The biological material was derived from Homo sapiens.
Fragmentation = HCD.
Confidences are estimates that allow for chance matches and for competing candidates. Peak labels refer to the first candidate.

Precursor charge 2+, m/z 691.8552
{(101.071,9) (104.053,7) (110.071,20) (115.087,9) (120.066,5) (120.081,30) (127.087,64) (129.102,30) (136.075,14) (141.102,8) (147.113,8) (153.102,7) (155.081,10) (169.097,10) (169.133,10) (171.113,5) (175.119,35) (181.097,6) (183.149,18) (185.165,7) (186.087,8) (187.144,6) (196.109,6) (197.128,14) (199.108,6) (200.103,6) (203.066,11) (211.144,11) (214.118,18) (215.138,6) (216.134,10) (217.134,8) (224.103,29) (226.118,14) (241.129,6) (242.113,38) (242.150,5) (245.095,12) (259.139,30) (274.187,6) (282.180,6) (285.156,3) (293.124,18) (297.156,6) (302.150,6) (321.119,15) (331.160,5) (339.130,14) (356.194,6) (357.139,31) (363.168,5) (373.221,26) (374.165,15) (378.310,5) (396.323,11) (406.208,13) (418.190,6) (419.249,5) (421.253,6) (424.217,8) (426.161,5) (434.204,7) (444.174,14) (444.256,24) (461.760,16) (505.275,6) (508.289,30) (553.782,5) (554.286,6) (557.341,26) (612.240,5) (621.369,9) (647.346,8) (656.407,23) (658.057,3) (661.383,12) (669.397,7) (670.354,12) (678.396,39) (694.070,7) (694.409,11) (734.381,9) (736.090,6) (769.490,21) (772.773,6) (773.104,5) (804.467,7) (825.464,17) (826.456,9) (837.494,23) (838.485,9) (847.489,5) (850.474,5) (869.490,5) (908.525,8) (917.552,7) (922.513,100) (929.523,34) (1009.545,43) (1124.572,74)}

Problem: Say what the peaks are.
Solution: 120.081 imm. F, 175.119 y1, 241.129 b2-H2O, 242.113 b2-NH3, 259.139 b2, 274.187 y2, 302.150 int(PFG), 331.160 int(KDS), 357.139 b3-NH3, 374.165 b3, 421.253 y3, 444.174 b4-NH3, 461.760 y8++, 505.275 y9++, 508.289 y4, 553.782 y10-H2O++, 554.286 y10-H2O++ 13C, 621.369 y5, 678.396 y6, 825.464 y7, 922.513 y8, 1009.545 y9, 1124.572 y10

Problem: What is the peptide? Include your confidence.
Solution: [+43.0058]-SKDSPFGLSFVR
Reliability: firm, 99%

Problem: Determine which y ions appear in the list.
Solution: y1, y2, y3, y4, y5, y6, y7, y8, y9 and y10.